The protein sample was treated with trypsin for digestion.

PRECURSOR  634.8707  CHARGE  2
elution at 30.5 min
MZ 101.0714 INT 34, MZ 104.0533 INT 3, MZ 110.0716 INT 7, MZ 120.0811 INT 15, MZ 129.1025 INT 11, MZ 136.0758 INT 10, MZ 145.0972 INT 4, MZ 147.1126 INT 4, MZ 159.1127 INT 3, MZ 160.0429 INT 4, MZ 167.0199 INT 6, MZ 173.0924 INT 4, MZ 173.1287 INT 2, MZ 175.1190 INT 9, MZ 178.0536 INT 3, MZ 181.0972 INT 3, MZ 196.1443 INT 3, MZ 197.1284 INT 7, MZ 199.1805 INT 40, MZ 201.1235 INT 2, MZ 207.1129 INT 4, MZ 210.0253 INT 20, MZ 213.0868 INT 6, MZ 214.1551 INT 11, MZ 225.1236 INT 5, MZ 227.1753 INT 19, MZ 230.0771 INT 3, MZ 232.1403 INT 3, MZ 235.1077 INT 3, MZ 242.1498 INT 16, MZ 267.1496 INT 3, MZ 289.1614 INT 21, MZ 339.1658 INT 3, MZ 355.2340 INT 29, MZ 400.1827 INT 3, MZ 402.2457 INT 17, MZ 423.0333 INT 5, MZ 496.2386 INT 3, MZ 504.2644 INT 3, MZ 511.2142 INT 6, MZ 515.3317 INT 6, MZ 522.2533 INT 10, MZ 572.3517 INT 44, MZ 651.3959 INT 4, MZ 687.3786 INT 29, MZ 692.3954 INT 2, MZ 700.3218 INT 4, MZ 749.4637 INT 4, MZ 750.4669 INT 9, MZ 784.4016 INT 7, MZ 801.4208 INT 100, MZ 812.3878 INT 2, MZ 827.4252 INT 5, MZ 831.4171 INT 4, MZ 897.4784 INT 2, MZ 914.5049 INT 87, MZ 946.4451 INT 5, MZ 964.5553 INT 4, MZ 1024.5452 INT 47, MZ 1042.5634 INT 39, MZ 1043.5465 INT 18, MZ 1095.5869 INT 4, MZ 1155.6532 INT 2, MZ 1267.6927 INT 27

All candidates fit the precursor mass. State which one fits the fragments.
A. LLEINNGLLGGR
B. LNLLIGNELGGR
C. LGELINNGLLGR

Option: A; peptide: LLEINNGLLGGR. The b and y ions that match come to 9 for A, 5 for B and 4 for C.

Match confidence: almost certain
Assigned peaks: 1024.5452 -> y10-H2O, 572.3517 -> y6, 199.1805 -> a2, 1042.5634 -> y10, 289.1614 -> y3, 227.1753 -> b2, 402.2457 -> y4, 175.1190 -> y1, 515.3317 -> y5, 232.1403 -> y2, 1155.6532 -> y11